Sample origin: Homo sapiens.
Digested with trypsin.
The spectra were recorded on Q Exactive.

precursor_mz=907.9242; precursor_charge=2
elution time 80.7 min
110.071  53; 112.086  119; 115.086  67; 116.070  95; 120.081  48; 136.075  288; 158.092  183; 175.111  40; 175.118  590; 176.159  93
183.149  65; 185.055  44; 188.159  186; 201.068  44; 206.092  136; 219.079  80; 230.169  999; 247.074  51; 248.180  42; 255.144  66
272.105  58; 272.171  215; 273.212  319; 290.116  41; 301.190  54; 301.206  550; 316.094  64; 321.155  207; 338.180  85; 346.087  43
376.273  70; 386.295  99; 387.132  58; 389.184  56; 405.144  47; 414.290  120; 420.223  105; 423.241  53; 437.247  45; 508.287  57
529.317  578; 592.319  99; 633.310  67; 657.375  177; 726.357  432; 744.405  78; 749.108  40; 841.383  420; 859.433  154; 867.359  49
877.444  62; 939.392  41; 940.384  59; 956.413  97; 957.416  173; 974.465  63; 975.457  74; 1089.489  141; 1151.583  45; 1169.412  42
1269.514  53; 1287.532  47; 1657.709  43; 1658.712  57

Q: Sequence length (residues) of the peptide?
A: Number of residues: 14.

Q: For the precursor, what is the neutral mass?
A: It is 1813.834 Da, since (m/z − 1.00728) × 2 gives that value.

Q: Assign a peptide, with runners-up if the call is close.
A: [TMT6plex]-ALDQSDN[Deamidated]DMSAVYR (0.99)

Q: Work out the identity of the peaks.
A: 230.169 [tag ion]; 175.118 [y1]; 529.317 [b3]; 301.206 [b1]; 726.357 [y6]; 841.383 [y7]; 273.212 [a1]; 136.075 [immonium Y]; 321.155 [y2-NH3]; 158.092 [y1-NH3]; 657.375 [b4]; 859.433 [b6]; 1089.489 [b8]; 414.290 [b2]; 112.086 [immonium R-NH3]; 420.223 [y3-NH3]; 386.295 [a2]; 956.413 [y8]; 338.180 [y2]; 219.079 [int MS]; 744.405 [b5]; 974.465 [b7]; 272.105 [int MSA-H2O]; 508.287 [y4]; 389.184 [int MSAV]; 1269.514 [y11-NH3]; 247.074 [int DM]; 405.144 [int DMSA]; 437.247 [y3]; 201.068 [int MS-H2O]; 346.087 [int DN[Deamidated]D]; 939.392 [y8-NH3]; 290.116 [int MSA]

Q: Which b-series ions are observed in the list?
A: b1, b2, b3, b4, b5, b6, b7 and b8.

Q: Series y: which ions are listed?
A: y1, y2, y3, y4, y6, y7 and y8.